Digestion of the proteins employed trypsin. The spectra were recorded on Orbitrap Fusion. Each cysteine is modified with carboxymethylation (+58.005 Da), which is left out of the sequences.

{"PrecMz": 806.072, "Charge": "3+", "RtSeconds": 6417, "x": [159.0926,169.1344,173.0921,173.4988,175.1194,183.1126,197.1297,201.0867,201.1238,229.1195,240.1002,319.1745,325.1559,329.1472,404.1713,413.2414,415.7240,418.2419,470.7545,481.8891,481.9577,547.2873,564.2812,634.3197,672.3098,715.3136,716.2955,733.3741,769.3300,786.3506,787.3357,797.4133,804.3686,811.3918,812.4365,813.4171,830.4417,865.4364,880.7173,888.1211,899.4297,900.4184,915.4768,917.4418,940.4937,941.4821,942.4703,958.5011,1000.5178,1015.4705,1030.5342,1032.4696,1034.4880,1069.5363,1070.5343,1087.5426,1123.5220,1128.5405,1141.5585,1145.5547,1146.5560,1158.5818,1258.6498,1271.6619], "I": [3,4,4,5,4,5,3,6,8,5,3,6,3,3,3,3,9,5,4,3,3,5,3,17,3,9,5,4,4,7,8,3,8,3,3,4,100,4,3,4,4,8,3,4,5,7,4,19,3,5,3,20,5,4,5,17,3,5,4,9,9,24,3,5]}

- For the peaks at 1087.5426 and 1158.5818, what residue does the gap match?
  The match is alanine (A): gap 71.0392, residue mass 71.0371.

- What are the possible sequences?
  1. EVNENFAIDLIAEQPVSEVGSR (prob. 0.99)

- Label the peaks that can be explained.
  - y1, 175.1194
- y3, 319.1745
- y4, 418.2419
- y5, 547.2873
- y6, 634.3197
- y8, 830.4417
- y8²⁺, 415.7240
- y9, 958.5011
- y10, 1087.5426
- y11, 1158.5818
- y12, 1271.6619
- b2, 229.1195
- b8, 917.4418
- b9, 1032.4696
- b10, 1145.5547
- b11, 1258.6498
- y8-H2O, 812.4365
- y8-NH3, 813.4171
- y9-H2O, 940.4937
- y9-NH3, 941.4821
- y10-H2O, 1069.5363
- y11-NH3, 1141.5585
- b3-H2O, 325.1559
- b6-H2O, 715.3136
- b6-NH3, 716.2955
- b7-H2O, 786.3506
- b7-NH3, 787.3357
- b8-H2O, 899.4297
- b8-NH3, 900.4184
- a2, 201.1238
- internal-PV-CO, 169.1344
- internal-AE-CO, 173.0921
- internal-PV, 197.1297
- internal-AE, 201.0867
- internal-AEQ, 329.1472
- internal-AIDL, 413.2414
- b10 M+1, 1146.5560

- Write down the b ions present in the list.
  b2, b8, b9, b10 and b11.

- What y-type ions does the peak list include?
  y1, y3, y4, y5, y6, y8, y9, y10, y11 and y12.

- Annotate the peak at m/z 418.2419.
  m/z 418.2419 is identified as y4, representing the last 4 residues (VGSR), charge 1+.

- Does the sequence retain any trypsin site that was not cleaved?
  Zero missed sites.